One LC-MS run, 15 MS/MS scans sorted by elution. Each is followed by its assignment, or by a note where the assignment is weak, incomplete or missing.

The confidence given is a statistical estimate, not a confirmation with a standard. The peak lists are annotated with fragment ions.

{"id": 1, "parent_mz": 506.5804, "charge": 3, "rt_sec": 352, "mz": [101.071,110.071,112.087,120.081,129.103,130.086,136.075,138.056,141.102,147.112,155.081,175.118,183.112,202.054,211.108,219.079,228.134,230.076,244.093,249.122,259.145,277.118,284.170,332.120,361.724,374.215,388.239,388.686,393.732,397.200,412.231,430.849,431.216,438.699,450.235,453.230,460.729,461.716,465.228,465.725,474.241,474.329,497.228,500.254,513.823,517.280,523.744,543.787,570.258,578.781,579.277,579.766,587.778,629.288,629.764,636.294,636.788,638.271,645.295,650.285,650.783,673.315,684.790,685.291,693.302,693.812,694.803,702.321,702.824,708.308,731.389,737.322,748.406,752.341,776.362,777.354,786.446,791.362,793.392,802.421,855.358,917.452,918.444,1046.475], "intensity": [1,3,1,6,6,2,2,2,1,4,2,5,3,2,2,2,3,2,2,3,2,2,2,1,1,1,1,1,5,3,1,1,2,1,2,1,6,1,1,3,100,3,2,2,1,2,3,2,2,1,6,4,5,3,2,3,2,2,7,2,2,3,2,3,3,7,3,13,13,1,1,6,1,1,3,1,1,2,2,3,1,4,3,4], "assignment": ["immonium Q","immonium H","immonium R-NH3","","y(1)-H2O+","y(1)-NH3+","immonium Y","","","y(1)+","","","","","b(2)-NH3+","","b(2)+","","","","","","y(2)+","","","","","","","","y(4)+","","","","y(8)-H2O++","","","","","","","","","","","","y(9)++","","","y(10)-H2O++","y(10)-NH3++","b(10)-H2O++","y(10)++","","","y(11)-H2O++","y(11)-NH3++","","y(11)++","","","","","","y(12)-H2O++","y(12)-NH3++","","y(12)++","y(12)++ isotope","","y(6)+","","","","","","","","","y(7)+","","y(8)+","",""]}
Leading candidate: INDQEDAYRAGHK via the M+1 peak, 0.99
PTMs: none
Measured neutral mass: 1516.719 Da (M+1 peak)

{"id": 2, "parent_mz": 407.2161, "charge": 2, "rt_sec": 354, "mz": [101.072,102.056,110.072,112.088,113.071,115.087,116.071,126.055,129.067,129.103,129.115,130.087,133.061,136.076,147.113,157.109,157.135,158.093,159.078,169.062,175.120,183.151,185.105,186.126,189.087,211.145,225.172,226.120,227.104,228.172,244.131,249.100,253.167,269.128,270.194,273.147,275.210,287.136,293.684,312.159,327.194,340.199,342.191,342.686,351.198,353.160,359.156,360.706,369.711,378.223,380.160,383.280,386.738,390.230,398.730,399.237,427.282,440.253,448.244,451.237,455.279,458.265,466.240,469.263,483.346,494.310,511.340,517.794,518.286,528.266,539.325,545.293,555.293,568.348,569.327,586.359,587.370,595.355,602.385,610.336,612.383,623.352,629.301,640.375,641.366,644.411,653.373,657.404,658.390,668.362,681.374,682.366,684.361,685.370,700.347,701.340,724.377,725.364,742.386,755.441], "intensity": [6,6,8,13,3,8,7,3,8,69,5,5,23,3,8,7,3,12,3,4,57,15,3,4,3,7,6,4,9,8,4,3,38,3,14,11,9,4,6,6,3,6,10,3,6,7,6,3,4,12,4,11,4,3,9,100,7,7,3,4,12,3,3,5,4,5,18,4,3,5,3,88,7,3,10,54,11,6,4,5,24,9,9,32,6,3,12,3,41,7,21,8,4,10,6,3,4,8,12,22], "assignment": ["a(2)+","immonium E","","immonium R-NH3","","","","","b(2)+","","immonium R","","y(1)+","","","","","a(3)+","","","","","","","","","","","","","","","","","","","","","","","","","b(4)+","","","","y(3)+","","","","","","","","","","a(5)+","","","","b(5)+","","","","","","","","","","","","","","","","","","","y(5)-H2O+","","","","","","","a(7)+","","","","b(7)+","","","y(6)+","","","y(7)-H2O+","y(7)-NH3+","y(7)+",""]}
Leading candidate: AGGRIPEN, 0.50
Measured neutral mass: 812.418 Da

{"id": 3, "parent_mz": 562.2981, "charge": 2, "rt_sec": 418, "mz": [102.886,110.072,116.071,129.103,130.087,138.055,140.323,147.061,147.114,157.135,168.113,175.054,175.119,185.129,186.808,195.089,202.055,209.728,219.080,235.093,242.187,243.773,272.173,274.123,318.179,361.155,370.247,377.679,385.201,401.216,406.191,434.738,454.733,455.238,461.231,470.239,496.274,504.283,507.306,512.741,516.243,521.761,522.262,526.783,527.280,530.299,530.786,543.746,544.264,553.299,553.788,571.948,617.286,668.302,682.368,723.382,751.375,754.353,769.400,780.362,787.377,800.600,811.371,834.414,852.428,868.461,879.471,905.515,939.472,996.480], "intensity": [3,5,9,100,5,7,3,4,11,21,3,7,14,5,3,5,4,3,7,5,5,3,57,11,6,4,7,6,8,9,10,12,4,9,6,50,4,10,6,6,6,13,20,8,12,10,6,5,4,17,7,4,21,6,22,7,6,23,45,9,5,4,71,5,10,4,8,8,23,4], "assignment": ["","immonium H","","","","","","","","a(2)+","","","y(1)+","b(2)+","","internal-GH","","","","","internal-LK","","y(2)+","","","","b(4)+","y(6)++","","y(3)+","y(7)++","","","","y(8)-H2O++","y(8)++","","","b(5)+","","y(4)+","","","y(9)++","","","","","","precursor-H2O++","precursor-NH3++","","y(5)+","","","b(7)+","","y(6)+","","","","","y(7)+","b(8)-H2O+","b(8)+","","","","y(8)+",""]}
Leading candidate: ALKGHTDEPR, 0.99
PTMs: none
Precursor mass error: +3.1 ppm
Measured neutral mass: 1122.582 Da

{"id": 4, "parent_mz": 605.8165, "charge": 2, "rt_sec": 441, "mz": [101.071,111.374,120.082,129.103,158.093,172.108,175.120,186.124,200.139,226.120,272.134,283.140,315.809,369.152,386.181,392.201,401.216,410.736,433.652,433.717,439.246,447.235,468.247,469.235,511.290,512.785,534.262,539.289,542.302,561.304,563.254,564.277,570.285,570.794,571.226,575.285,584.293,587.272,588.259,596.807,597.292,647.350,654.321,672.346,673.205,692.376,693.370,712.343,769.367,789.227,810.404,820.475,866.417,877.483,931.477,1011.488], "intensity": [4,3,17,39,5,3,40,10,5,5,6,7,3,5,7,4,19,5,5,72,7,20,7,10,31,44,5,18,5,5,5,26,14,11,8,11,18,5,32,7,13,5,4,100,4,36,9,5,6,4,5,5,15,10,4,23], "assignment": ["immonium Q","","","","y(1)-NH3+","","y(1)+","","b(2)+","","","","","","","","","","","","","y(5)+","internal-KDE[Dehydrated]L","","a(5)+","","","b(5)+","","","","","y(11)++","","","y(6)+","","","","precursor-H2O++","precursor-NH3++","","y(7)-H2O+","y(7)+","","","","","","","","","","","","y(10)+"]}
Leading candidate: AKDE[Dehydrated]LPQSGAGR, 0.50; alternatively AKD[Dehydrated]ELPQSGAGR, 0.40
The fragments leave the site open.
Measured neutral mass: 1209.618 Da

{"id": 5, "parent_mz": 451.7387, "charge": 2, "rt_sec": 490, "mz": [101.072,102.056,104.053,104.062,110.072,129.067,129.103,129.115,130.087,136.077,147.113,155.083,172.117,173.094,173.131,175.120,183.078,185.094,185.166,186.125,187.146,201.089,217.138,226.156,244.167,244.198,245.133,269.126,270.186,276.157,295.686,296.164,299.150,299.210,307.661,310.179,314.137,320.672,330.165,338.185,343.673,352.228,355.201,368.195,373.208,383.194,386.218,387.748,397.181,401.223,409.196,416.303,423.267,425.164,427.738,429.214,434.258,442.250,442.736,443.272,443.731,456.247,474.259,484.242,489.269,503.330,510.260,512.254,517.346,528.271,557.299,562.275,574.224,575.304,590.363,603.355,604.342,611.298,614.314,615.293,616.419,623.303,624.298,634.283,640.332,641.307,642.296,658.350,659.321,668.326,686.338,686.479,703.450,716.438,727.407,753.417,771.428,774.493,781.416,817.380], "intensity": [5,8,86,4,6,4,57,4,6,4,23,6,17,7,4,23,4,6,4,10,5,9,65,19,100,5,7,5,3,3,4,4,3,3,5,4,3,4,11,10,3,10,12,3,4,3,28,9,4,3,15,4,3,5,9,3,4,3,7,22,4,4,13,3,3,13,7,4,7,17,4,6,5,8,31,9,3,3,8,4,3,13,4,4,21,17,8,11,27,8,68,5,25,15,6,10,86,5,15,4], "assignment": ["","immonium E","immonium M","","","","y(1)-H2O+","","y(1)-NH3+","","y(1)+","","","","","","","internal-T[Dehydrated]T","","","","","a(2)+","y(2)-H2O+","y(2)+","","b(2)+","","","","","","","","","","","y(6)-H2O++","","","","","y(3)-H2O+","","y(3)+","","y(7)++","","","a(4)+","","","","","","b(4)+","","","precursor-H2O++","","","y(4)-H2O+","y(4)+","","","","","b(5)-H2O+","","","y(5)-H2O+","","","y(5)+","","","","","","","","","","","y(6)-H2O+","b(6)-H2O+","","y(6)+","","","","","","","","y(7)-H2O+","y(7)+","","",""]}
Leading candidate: MIT[Dehydrated]TTEPK, 0.75; alternatively MITT[Dehydrated]TEPK, 0.10
The fragments leave the site open.
Measured neutral mass: 901.463 Da

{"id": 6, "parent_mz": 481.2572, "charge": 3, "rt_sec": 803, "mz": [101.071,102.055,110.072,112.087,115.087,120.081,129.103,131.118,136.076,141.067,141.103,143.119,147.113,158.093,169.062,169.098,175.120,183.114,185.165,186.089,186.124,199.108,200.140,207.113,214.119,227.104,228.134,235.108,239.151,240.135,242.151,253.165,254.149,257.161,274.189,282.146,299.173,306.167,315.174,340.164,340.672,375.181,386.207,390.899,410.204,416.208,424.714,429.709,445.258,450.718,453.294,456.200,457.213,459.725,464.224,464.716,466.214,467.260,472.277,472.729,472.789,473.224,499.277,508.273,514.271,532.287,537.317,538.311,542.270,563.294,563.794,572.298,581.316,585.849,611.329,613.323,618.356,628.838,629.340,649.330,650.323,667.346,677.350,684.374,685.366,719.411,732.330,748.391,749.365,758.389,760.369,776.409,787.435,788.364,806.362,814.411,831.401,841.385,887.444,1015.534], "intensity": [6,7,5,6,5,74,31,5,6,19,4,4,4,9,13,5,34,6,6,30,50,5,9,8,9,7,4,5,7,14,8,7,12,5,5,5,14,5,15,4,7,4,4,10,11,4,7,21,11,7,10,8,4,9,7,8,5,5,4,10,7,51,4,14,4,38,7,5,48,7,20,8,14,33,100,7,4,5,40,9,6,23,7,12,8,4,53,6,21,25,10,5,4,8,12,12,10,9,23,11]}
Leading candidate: unassigned
Measured neutral mass: 1440.750 Da

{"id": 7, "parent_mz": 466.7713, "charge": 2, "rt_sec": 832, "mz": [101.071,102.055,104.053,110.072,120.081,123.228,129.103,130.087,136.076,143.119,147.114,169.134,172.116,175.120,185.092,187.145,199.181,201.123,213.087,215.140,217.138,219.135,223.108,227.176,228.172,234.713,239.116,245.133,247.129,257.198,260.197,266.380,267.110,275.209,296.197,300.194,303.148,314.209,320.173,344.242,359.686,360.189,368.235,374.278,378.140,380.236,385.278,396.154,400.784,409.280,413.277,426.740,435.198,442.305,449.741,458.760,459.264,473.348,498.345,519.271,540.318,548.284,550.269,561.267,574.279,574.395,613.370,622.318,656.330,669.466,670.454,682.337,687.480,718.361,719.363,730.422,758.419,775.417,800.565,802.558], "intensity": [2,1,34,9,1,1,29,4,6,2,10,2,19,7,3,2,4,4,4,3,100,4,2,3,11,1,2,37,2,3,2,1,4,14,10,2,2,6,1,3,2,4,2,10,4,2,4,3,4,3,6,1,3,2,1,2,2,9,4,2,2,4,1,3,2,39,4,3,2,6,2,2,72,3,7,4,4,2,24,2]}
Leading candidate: no peptide assigned
Measured neutral mass: 931.528 Da

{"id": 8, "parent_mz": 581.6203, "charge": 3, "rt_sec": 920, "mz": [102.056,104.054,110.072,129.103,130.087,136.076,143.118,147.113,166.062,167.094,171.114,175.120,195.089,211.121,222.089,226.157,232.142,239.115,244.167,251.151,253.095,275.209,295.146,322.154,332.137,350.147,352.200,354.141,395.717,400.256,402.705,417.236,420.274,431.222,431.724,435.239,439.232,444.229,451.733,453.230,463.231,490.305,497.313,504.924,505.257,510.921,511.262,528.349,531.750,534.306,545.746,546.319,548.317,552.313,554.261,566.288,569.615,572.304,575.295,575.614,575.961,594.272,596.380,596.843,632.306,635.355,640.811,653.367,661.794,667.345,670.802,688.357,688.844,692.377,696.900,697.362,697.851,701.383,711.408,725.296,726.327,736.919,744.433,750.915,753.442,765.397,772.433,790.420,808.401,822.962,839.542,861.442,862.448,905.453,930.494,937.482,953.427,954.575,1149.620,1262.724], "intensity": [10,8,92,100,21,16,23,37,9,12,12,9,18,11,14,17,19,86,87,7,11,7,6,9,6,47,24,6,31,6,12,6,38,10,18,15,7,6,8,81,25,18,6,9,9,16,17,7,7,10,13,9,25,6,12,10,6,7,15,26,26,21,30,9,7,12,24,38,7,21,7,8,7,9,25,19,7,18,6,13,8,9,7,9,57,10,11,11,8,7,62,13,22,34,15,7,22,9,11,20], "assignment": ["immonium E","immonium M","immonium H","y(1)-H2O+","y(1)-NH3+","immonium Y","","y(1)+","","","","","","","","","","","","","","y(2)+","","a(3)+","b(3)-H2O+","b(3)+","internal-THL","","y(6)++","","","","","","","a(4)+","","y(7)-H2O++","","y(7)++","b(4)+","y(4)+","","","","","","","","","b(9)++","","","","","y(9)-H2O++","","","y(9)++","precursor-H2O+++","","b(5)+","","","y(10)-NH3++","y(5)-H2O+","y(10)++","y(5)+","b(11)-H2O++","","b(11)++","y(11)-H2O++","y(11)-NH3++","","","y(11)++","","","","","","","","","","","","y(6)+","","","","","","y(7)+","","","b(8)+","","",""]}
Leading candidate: [Glu->pyro-Glu]-ETHLMMLDHYSQKK, 0.75
Measured neutral mass: 1741.839 Da

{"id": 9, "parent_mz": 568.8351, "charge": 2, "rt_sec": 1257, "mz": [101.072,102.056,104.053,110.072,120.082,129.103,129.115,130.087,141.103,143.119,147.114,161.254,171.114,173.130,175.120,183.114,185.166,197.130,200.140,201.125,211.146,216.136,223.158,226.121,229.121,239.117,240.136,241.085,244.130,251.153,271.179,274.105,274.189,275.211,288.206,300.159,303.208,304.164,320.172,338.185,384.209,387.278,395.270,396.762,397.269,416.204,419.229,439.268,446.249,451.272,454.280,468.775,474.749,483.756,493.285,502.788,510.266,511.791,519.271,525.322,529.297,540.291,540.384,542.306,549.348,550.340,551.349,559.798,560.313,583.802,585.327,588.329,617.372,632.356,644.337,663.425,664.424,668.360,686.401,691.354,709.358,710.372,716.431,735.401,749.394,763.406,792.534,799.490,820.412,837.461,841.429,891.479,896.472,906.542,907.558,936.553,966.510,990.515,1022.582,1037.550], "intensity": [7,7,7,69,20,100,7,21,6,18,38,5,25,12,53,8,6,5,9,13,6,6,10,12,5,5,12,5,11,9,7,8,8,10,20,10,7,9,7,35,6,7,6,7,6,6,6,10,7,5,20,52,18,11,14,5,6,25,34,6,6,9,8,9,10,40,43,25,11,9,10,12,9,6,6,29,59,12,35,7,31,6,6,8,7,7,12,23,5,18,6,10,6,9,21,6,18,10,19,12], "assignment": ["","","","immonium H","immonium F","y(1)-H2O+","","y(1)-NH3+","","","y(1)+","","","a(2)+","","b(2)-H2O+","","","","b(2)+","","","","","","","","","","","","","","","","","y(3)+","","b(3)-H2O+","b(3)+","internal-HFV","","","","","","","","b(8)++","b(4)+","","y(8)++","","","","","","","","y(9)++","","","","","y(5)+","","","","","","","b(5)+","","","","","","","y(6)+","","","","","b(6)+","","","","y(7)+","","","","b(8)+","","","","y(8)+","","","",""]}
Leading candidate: SLHIHFVGVK, 0.99
PTMs: none
Precursor mass error: +4.8 ppm
Measured neutral mass: 1135.656 Da

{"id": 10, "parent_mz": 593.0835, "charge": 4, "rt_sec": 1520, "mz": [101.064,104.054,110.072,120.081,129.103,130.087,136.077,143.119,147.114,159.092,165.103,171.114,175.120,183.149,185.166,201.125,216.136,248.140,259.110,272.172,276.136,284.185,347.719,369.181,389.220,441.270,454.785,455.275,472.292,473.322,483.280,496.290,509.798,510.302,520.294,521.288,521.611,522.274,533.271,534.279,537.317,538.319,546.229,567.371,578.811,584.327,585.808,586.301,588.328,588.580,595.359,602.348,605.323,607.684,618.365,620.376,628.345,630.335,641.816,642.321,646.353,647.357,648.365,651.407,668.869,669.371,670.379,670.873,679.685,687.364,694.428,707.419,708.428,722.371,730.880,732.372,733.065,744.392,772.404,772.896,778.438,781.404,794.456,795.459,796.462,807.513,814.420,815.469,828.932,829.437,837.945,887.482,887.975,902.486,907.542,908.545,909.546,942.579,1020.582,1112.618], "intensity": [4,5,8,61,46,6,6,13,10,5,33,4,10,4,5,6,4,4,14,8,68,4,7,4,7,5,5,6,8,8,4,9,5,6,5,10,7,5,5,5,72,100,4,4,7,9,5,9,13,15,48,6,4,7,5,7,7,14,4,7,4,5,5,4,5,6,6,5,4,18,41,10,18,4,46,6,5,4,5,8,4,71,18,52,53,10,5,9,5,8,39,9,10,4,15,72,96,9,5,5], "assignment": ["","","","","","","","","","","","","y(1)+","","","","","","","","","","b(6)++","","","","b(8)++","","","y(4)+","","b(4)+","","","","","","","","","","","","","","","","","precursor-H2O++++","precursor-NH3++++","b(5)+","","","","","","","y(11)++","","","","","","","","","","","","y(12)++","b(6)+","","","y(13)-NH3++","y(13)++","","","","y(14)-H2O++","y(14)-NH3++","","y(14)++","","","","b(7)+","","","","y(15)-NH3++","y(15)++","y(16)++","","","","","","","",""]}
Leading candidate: ERPLVVLTSNGERELSDGLKR via the M+1 peak, 0.98
PTMs: none
Measured neutral mass: 2368.305 Da (M+1 peak)

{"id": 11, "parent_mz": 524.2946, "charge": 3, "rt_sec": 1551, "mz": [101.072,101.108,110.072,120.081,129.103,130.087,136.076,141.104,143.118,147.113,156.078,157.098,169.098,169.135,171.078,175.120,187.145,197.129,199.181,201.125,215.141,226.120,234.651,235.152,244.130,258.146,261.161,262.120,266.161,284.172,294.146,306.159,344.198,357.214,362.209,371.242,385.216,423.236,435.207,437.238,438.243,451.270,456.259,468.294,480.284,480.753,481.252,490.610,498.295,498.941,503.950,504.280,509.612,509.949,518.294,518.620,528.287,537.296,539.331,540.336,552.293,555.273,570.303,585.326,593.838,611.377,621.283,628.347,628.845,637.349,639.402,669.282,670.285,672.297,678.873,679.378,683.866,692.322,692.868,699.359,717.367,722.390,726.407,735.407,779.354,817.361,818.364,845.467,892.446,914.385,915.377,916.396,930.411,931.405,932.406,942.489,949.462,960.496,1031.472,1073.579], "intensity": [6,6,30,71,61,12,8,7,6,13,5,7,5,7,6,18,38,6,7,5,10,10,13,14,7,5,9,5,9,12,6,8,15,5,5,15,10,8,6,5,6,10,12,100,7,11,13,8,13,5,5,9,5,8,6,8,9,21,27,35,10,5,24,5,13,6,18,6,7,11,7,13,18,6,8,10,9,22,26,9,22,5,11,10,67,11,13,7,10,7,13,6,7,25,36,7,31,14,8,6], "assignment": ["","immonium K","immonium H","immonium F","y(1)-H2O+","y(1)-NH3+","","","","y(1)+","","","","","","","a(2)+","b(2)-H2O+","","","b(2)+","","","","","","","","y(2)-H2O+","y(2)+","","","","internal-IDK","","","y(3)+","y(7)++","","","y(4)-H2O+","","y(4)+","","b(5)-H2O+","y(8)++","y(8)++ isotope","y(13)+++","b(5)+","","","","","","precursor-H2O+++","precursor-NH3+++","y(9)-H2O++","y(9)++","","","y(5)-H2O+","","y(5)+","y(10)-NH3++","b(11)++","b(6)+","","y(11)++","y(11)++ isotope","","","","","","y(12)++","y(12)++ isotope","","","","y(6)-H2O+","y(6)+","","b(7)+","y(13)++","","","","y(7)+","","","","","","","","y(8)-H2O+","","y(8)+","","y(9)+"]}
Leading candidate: TLTS[Dehydrated]LIDKFNATHK, 0.50; alternatively TLT[Dehydrated]SLIDKFNATHK, 0.40
The fragments leave the site open.
Measured neutral mass: 1569.862 Da

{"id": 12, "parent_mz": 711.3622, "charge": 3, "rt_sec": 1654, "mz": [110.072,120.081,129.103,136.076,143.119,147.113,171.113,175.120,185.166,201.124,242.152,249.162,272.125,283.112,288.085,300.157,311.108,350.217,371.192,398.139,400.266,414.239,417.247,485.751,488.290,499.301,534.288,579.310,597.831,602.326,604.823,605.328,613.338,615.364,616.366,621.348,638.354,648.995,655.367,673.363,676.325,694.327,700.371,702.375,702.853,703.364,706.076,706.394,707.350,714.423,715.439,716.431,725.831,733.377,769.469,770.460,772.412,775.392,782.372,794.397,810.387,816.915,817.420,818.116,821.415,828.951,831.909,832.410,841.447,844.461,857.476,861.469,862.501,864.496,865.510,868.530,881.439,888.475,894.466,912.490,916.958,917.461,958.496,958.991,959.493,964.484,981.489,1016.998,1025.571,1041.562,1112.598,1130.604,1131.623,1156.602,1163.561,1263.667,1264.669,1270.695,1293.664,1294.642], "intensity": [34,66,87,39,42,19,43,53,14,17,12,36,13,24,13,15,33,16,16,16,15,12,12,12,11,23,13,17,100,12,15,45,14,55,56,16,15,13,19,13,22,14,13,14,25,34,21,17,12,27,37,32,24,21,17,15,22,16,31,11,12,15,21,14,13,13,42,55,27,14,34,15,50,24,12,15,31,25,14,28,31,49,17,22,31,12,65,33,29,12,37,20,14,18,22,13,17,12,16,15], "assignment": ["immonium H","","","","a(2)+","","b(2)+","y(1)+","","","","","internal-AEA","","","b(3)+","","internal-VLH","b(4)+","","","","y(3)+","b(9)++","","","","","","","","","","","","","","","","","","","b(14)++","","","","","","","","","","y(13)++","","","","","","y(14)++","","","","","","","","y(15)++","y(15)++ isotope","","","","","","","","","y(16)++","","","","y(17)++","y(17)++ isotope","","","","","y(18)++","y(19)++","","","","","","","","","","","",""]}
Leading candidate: VAEAVVLHEISTGASNDLER with a sodium ion in place of a proton (+21.982 Da) (unlocalised), 0.90
Measured neutral mass: 2131.065 Da

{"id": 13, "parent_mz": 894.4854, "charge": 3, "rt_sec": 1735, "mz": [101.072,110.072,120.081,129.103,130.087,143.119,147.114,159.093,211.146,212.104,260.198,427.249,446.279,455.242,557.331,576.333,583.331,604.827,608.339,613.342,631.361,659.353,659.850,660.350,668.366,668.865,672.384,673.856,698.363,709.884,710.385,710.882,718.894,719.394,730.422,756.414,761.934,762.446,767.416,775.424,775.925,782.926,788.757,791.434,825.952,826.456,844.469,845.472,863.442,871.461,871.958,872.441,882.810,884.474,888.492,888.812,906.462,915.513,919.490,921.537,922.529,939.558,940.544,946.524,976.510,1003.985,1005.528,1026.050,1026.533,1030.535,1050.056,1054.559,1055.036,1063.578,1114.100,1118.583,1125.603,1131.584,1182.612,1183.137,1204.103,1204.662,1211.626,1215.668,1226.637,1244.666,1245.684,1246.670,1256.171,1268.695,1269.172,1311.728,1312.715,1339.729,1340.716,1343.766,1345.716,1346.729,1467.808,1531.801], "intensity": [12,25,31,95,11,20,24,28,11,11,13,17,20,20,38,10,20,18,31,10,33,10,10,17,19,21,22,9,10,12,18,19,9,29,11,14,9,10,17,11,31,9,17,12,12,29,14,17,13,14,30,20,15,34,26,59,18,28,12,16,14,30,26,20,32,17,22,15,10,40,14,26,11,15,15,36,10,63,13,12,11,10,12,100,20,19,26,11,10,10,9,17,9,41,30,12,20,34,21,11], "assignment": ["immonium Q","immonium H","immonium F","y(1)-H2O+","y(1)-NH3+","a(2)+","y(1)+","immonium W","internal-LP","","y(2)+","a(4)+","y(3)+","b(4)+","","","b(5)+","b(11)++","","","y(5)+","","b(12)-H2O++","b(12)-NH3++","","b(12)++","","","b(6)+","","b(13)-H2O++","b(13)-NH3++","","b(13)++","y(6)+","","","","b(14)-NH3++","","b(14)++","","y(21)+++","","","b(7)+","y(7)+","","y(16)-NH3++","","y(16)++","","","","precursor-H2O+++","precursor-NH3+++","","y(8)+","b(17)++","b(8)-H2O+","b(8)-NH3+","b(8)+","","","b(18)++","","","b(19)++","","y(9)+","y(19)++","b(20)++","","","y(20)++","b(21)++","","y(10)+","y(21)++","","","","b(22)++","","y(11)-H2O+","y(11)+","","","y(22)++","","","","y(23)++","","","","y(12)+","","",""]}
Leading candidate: GIFHKDKLPN[Deamidated]GQTLTDANVGQWIK, 0.85
PTMs: deamidation on N10
Precursor mass error: +13.8 ppm
Measured neutral mass: 2680.434 Da

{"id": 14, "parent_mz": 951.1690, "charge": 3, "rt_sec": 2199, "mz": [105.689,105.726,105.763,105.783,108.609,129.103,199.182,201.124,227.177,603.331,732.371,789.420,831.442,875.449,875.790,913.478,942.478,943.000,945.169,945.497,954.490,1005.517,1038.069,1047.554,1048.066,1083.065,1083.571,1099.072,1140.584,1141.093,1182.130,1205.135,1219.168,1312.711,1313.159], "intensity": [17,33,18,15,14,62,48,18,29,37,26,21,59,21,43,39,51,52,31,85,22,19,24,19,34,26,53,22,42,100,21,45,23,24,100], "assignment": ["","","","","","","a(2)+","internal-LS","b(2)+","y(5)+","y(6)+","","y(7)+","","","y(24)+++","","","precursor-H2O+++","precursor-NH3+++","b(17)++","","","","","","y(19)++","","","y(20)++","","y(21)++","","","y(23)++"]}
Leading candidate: LLSEKDATAIRGFFDQN[Deamidated]LVEPVTMR, 0.20; alternatively LLSEKDATAIRGFFDQ[Deamidated]NLVEPVTMR, 0.15; alternatively LLSEKDATAIRGFFDQNLVEPVTMR via the M+1 peak, 0.05
Measured neutral mass: 2850.485 Da

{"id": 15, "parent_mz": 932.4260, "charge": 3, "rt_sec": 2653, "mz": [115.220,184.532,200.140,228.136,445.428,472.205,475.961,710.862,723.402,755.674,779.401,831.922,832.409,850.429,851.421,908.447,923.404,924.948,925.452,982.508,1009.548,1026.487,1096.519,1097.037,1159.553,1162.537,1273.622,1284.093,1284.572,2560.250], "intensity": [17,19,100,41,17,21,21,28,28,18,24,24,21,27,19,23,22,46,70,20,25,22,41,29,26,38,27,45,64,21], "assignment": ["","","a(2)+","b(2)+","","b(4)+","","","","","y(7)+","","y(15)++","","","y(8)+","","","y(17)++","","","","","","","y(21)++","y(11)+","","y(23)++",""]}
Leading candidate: NLDEMDDLGEATAFLN[Deamidated]HEVAASEFR, 0.30
Measured neutral mass: 2794.256 Da

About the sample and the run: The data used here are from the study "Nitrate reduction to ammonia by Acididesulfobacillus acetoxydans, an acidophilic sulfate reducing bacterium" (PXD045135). Sample origin: Acididesulfobacillus acetoxydans. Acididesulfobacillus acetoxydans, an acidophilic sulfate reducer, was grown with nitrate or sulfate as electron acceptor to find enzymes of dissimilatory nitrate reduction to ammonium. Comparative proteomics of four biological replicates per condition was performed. Cells sonicated, proteins reduced, alkylated, captured by protein aggregation capture, trypsin digested, C8 cleanup; nanoLC EASY-nLC1000 C18 50 min gradient, Orbitrap Exploris 480 DDA, MaxQuant LFQ. Experimental condition: strain: DSM 29876; material: cells; medium: anoxic basal medium with glycerol and yeast extract; time: mid-exponential phase; treatment: nitrate as electron acceptor (20 mM nitrate). Enzymatic digestion was performed using trypsin. Instrument used: Orbitrap Exploris 480. Fragmentation used: HCD.